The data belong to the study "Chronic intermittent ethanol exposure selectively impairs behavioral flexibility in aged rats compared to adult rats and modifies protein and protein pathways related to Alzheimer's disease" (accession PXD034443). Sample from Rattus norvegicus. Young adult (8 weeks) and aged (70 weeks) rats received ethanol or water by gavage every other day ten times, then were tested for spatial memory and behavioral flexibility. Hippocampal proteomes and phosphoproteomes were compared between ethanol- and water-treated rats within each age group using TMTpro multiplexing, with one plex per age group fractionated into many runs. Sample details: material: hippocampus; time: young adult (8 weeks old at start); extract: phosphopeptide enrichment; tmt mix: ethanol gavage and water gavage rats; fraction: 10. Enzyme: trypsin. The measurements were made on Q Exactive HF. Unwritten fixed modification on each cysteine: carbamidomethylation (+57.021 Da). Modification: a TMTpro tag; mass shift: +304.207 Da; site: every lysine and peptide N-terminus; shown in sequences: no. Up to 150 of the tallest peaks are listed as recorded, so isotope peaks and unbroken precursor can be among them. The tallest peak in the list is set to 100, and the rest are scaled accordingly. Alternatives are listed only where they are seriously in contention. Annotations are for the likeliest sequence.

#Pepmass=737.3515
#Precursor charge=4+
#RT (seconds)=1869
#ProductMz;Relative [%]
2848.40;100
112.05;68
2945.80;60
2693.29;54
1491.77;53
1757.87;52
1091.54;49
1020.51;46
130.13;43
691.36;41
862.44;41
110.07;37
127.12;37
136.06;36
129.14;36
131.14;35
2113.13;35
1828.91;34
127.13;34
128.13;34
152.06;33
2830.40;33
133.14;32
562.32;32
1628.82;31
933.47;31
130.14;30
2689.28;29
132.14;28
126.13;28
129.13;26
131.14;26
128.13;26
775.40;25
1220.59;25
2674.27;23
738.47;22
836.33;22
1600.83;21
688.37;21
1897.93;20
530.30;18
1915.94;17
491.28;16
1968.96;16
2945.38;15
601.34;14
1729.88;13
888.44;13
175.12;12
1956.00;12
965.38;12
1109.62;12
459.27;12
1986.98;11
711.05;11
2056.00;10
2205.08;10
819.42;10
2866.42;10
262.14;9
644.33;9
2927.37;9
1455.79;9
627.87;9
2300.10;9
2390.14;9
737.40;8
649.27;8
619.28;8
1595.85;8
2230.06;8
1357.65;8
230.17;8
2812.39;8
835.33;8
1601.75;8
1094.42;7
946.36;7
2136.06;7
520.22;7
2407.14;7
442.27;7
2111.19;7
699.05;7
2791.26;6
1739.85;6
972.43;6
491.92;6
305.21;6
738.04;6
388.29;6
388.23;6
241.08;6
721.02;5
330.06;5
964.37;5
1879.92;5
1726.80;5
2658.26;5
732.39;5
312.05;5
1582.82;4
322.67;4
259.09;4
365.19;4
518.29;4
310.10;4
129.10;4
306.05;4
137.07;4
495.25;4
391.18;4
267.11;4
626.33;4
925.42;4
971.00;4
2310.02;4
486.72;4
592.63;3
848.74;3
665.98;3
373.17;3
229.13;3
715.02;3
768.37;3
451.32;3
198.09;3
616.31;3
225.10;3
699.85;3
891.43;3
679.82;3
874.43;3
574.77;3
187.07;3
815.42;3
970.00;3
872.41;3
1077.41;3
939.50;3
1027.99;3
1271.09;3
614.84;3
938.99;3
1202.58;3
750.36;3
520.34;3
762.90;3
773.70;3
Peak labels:
175.12,y1 +R
388.23,y4 +AAA
459.27,y5 +A
530.30,y6 +A
601.34,y7 +A
688.37,y8 +S
775.40,y9 +S
862.44,y10 +S
933.47,y11 +A
1020.51,y12 +S
1091.54,y13 +A
1220.59,y14 +E
1357.65,y15 +H
938.99,y17++ +SK
626.33,y17+++
2136.06,y20 +GSD
442.27,b1 +H
644.33,b3 +SD
322.67,b3++
1726.80,b10
619.28,b11+++ +E
229.13,y2-NH3
1202.58,y14-H2O
2205.08,y21-H3PO4
2407.14,y23-H3PO4
972.43,b7-H3PO4
486.72,b7-H3PO4++
1491.77,b9-H3PO4
1628.82,b10-H3PO4
1757.87,b11-H3PO4
1828.91,b12-H3PO4
1915.94,b13-H3PO4
1986.98,b14-H3PO4
2390.14,b19-H3PO4
110.07,Imm-H
305.21,tag ion
126.13,reporter ion
127.12,reporter ion
127.13,reporter ion
128.13,reporter ion
128.13,reporter ion
129.13,reporter ion
129.14,reporter ion
130.13,reporter ion
130.14,reporter ion
131.14,reporter ion
131.14,reporter ion
132.14,reporter ion
133.14,reporter ion
Best hit: HSDS[+79.9663]GSDSKHEASASSSAAAAAAR
Est. probability: 85%
Could also be: HSDSGS[+79.9663]DSKHEASASSSAAAAAAR (confidence 10%); HSDSGSDS[+79.9663]KHEASASSSAAAAAAR (confidence 5%)
The fragments leave the site open.
Theoretical neutral mass: 2945.3762 Da
Intensity explained: 48%
From protein: Protein bassoon (Bsn, O88778)
Residues whose order the peaks leave open: S2-D3, G5-D7, S8-K9